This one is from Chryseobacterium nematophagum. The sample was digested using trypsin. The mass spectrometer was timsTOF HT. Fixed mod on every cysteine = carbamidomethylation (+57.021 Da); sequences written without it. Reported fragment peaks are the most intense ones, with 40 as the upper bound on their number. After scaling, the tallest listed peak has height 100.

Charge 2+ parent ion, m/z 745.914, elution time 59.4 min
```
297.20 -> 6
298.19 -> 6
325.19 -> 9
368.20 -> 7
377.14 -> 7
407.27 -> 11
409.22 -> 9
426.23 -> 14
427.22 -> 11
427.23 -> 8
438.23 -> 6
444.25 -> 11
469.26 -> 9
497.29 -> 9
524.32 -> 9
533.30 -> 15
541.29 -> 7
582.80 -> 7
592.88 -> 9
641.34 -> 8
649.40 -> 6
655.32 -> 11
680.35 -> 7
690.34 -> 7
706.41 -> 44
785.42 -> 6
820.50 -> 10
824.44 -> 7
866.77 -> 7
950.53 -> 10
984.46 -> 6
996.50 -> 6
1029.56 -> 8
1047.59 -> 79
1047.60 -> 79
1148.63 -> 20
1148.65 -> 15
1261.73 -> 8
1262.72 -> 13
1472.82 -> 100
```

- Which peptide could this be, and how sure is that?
  QTITPMLGLEFLK
How sure: confident

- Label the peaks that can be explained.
  - y3, 407.27
- y5, 649.40
- y6, 706.41
- y8, 950.53
- y9, 1047.59
- y10, 1148.65
- y11, 1261.73
- b4, 444.25
- b5, 541.29
- b7, 785.42
- b3-H2O, 325.19
- b4-H2O, 426.23
- b4-NH3, 427.22
- b6-NH3, 655.32
- b8-H2O, 824.44

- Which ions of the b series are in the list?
  b4, b5 and b7.